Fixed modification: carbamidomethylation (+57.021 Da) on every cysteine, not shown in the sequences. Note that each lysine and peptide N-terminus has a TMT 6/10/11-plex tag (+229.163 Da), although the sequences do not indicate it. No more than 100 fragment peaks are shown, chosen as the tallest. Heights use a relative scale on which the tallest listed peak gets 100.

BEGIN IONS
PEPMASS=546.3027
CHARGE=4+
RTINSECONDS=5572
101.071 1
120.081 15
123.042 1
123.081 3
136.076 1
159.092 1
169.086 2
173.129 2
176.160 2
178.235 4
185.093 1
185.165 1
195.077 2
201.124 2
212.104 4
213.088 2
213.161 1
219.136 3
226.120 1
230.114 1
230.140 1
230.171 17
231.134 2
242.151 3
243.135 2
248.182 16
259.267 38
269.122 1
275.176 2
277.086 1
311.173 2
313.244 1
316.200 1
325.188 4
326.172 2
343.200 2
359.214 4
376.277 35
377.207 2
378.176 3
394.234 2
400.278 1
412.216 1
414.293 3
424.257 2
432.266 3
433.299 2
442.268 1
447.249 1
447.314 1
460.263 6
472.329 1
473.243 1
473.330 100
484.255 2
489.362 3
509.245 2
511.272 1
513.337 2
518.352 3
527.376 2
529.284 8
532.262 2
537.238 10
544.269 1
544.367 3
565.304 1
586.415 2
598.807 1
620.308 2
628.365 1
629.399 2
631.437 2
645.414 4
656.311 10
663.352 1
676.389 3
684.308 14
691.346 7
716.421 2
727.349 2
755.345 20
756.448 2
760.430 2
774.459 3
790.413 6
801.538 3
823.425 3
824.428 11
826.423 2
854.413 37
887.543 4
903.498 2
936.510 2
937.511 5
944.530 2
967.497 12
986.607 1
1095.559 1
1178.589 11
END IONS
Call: M[+15.9949]CFAVLQTVIETAPK, probability 0.90
Modified residues: oxidation on M1
Elemental formula: C92[13C]8H166N20[15N]2O27S2
Calculated monoisotopic mass: 2181.1943 Da
Error: -5.8 ppm
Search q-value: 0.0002
Precursor neutral mass: 2181.182 Da
Peak assignments: y2 (473.330), b5 (854.413), y1 (376.277), b4 (755.345), whole tag (230.171), Imm-F (120.081), b3 (684.308), b6 (967.497), b8-H2O (1178.589), b2 (537.238), a3 (656.311), b4-CH4SO (691.346), b5-CH4SO (790.413), int. LQT-H2O (325.188), int. QT-H2O (212.104), y4 (645.414), y6 (887.543), y3 (544.367), y5 (774.459), int. LQ (242.151), a5 (826.423), a2 (509.245), int. TV (201.124), int. IE (243.135), b6-CH4SO (903.498), b1 (377.207), b3-CH4SO (620.308), int. LQT (343.200), a4 (727.349), y5-H2O (756.448), int. TV-CO (173.129), int. VL-CO (185.165), b2-CH4SO (473.243), int. VLQT (442.268), int. QT (230.114), Imm-Q (101.071), b7 (1095.559), y7 (986.607), int. VL (213.161)

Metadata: Sampled organism(s): Bacillus subtilis PY79. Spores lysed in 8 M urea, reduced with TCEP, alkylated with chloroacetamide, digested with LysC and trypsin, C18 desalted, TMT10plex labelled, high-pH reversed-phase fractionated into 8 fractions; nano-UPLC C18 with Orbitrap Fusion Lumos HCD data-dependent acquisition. Sample conditions: strain: PY79; material: mature spores; extract: high pH reversed-phase peptide fraction; fraction: 7. Protease used: trypsin.